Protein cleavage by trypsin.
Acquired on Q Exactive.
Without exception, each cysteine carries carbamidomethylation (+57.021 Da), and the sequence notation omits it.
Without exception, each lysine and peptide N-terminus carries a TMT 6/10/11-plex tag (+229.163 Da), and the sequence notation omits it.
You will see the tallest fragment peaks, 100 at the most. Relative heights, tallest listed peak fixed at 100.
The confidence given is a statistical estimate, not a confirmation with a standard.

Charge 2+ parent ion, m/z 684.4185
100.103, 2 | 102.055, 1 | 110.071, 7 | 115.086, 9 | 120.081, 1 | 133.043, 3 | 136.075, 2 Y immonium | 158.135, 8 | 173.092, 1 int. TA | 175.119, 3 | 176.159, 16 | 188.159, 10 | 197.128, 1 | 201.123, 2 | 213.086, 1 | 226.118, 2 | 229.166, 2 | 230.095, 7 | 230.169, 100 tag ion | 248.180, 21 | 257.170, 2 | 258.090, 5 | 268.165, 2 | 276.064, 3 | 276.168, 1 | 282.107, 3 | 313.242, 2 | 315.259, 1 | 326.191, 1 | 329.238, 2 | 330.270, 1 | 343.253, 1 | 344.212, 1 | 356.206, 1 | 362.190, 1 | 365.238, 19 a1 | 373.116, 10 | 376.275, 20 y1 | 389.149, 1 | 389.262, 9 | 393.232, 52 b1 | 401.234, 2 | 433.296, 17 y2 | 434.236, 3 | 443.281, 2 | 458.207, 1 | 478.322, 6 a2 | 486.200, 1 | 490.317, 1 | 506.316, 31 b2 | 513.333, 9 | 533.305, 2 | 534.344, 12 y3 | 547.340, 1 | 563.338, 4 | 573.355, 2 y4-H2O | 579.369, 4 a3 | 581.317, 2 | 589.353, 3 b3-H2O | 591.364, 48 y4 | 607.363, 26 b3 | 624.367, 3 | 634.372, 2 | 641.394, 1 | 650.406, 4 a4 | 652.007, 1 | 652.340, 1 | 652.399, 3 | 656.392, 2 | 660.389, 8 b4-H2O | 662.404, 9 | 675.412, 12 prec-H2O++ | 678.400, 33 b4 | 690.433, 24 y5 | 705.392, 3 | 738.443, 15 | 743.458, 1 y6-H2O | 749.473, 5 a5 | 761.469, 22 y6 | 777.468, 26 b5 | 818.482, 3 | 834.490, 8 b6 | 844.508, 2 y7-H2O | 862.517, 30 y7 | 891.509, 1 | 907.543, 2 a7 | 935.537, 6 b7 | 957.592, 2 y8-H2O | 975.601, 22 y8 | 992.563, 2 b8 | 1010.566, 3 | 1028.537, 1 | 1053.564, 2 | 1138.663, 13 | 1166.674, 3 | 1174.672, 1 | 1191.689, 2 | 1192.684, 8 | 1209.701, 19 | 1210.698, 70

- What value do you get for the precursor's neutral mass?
  The value is 1366.822 Da, the product of (m/z − 1.00728) and 2.

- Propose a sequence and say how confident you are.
  1. YLTAVGTGK, probability 99%

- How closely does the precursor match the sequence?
  The theoretical value, m/z 684.4186, yields a relative error of -0.1 ppm.

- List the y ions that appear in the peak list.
  y1, y2, y3, y4, y5, y6, y7 and y8.

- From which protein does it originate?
  Fascin (NEMVEDRAFT_v1g182068, A7RUD3), residues 218 to 226.

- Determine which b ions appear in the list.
  b1, b2, b3, b4, b5, b6, b7 and b8.